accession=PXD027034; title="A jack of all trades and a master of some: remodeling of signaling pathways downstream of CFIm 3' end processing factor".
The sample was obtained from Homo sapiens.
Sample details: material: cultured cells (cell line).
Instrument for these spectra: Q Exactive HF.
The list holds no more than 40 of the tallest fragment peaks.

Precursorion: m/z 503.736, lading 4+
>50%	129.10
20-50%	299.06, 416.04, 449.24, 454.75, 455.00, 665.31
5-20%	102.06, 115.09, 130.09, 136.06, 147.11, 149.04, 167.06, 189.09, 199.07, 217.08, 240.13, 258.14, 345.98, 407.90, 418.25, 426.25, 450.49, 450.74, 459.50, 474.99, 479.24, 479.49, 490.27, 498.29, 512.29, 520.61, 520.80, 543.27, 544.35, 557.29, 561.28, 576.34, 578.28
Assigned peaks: nothing assigned
Interpretation: no reliable match
Observed mass: 2010.915 Da